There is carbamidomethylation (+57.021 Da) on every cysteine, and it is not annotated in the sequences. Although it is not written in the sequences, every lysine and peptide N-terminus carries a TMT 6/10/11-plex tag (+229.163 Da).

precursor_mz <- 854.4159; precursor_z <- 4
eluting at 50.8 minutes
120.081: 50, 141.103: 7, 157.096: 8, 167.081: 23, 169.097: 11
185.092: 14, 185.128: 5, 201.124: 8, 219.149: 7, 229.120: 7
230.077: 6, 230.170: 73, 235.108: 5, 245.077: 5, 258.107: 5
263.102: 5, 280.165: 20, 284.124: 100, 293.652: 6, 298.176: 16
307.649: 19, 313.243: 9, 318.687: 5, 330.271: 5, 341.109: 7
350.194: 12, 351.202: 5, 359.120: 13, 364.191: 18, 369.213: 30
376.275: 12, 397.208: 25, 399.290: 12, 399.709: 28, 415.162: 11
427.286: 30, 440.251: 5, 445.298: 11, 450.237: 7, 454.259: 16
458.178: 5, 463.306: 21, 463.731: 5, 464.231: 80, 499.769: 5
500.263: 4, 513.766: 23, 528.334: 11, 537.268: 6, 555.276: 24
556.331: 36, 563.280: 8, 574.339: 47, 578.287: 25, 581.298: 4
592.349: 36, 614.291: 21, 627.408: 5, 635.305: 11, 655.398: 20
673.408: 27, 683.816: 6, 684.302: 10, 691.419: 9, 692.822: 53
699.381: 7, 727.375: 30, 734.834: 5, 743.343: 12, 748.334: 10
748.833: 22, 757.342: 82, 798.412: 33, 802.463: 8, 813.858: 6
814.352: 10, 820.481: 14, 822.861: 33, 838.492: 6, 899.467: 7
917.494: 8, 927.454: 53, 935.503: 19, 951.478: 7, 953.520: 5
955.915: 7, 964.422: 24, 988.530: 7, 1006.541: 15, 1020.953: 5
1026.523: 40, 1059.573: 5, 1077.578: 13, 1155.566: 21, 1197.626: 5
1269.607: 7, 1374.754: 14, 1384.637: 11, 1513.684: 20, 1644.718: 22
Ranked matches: unidentified

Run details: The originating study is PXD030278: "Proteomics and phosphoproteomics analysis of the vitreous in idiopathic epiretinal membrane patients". The sample derives from Homo sapiens. Vitreous lysed with protease and phosphatase inhibitors, acetone-precipitated, trypsin-digested, TMT-labelled, high-pH RP fractionated into 9 fractions, IMAC phosphopeptide enrichment; nanoLC-MS/MS on Orbitrap Exploris 480 with FAIMS, DDA HCD. Recorded for this sample: material: vitreous humor. Digestion: trypsin. Which instrument and fragmentation? Orbitrap Exploris 480 and HCD.